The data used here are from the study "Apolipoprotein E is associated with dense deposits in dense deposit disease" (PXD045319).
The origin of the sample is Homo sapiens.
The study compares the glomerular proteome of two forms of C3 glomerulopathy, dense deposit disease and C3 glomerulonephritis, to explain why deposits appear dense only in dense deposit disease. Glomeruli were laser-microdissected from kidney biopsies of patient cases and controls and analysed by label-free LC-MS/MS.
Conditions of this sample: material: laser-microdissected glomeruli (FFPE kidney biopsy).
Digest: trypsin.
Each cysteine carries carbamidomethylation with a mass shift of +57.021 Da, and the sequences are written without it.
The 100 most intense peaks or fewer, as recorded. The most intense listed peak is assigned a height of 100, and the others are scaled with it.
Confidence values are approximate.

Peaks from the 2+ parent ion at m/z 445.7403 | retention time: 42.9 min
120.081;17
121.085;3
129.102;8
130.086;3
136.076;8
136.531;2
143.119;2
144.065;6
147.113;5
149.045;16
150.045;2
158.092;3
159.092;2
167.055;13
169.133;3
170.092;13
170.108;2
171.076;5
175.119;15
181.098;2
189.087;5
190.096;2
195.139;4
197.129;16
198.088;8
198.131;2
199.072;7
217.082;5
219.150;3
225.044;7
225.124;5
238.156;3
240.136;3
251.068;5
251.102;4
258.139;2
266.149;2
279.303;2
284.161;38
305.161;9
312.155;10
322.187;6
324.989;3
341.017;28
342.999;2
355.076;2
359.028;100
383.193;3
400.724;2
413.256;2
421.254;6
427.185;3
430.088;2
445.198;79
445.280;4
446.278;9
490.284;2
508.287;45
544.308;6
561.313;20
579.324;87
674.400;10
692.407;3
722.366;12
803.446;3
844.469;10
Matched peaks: [(136.076, "imm Y"), (158.092, "y1-NH3"), (171.076, "a2"), (175.119, "y1"), (199.072, "b2"), (284.161, "a3"), (312.155, "b3"), (561.313, "y4-H2O"), (579.324, "y4"), (692.407, "y5")]
Leading candidate: [Gln->pyro-Glu]-QSIYIQR (less likely, 35%)
Neutral mass: 889.466 Da